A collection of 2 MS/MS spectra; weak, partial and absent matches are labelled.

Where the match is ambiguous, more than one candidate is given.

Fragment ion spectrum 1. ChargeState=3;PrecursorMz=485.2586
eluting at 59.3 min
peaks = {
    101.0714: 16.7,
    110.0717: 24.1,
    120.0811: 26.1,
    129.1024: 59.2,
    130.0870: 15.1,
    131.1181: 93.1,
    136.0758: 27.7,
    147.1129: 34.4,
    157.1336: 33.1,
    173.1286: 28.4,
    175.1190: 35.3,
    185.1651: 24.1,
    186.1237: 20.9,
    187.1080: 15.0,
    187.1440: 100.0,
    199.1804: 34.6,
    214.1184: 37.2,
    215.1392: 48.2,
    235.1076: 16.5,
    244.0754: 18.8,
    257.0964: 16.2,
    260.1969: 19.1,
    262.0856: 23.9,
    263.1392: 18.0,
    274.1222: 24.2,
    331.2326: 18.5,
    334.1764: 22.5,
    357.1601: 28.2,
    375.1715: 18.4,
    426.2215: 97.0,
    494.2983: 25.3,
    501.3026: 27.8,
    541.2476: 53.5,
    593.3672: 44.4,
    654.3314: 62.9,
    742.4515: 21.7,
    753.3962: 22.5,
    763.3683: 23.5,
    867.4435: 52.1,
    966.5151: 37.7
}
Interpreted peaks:
m/z 147.11: y1 +K
m/z 753.40: y6
m/z 867.44: y7 +N
m/z 129.10: y1-18
m/z 130.09: y1-17
m/z 173.13: a2
m/z 136.08: Y immonium
ID: SLIDRNYSRAEK as its M+2 isotope
Certainty: unlikely, 35%
Other candidates: SGLLSSGLTDVNYK [unlikely, 15%]; SLIDRN[Deamidated]YSRAEK as its M+1 isotope [unlikely, 15%]; anything else [unlikely, 35%]

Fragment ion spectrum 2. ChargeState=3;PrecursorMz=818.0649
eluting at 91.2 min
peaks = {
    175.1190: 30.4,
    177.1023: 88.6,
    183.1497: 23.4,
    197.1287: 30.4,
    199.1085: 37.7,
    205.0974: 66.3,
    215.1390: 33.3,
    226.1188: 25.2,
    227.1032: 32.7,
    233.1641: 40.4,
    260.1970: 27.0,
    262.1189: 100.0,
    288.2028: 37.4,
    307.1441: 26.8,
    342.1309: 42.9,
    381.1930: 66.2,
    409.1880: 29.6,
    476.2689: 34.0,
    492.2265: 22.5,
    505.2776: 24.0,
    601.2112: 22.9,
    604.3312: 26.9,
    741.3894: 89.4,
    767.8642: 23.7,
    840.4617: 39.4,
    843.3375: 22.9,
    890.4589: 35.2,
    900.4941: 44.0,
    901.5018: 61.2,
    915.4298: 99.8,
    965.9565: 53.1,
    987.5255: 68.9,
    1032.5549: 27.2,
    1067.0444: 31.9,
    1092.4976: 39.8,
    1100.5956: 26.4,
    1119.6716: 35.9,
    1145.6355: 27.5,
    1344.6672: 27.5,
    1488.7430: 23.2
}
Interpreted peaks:
m/z 260.20: y2 +IK
m/z 476.27: y4 +SE
m/z 1488.74: y13
m/z 915.43: y16(2+) +PED
m/z 965.96: y17(2+) +T
m/z 205.10: b2 +GF
m/z 262.12: b3 +G
m/z 409.19: b4 +F
m/z 177.10: a2
m/z 381.19: a4
m/z 342.13: internal PED
ID: GFGFITPEDGGKDLFVHHSEIK with a sodium ion in place of a proton (+21.982 Da); the site is not settled
Certainty: possible, 40%
Other candidates: anything else [possible, 60%]

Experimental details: Digestion enzyme: trypsin. Acquisition instrument: Q Exactive.